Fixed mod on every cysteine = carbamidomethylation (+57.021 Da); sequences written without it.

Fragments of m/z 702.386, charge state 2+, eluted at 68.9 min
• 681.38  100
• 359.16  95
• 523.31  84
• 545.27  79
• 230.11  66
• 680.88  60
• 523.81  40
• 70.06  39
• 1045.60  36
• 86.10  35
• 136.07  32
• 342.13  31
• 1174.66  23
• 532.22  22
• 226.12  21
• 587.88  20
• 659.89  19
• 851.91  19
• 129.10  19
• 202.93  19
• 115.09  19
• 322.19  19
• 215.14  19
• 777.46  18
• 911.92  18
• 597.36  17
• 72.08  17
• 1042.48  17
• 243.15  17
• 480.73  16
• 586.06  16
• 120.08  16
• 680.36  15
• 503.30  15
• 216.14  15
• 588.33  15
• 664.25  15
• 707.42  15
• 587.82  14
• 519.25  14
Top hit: TQEPK(carb)AASLIFR
Assignment confidence: very weak, 35%
Alternatives: none of these [moderate, 65%]
Fragment matches:
- 70.06: immonium P
- 86.10: immonium L/I
- 120.08: immonium F
- 230.11: b2
- 322.19: y2
- 342.13: b3-17
- 359.16: b3
- 523.31: y9^2+
- 587.82: y10^2+
- 777.46: y7
- 1045.60: y9
- 1174.66: y10

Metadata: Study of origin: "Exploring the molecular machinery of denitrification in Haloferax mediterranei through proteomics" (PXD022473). Taxon: Haloferax mediterranei ATCC 33500. Sample details: strain: R-4 (ATCC 33500); material: membrane fraction (detergent micelles); genotype: wild type; treatment: anaerobic with 50 mM nitrate (denitrifying); time: 6 days anaerobic incubation; medium: 20% salt water with 0.5% yeast extract; extract: Triton X-100 solubilised membrane proteins; method: reversed-phase peptide LC, positive ESI QTOF, Auto MS/MS. Proteolytic enzyme: trypsin. Fragmentation by CID.